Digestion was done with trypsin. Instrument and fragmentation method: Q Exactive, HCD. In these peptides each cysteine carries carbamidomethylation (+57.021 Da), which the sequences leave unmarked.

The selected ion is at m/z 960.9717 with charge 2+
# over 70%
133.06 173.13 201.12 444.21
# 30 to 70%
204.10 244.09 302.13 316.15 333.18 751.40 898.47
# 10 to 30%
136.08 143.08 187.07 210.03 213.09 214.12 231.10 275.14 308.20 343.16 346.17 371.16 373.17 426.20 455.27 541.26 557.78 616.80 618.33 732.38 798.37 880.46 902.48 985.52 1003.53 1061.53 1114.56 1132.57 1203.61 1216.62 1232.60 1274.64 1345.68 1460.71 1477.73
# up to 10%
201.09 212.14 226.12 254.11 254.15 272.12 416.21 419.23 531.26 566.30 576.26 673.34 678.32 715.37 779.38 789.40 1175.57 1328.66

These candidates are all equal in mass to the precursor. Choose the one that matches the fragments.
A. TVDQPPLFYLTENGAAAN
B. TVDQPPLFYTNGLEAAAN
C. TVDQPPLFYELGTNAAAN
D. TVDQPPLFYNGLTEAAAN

Answer: D

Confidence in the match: 0.99
Assigned peaks: [(133.06, "y1+"), (136.08, "imm. Y"), (143.08, "AA internal"), (173.13, "a2+"), (187.07, "y2-NH3+"), (201.09, "EA internal"), (201.12, "b2+"), (204.10, "y2+"), (213.09, "TE-H2O internal"), (214.12, "AAA internal"), (226.12, "QP internal"), (231.10, "TE internal"), (244.09, "DQ internal"), (254.11, "EAA-H2O internal"), (272.12, "EAA internal"), (275.14, "y3+"), (302.13, "TEA internal"), (308.20, "PPL internal"), (316.15, "b3+"), (343.16, "VDQ internal"), (346.17, "y4+"), (373.17, "TEAA internal"), (416.21, "a4+"), (426.20, "b4-H2O+"), (444.21, "b4+"), (455.27, "PPLF internal"), (541.26, "b5+"), (576.26, "y6+"), (618.33, "PPLFY internal"), (732.38, "PPLFYN internal"), (751.40, "b7+"), (880.46, "b8-H2O+"), (898.47, "b8+"), (1061.53, "b9+"), (1175.57, "b10+"), (1232.60, "b11+"), (1328.66, "b12-NH3+"), (1345.68, "b12+"), (1460.71, "y14-NH3+"), (1477.73, "y14+")]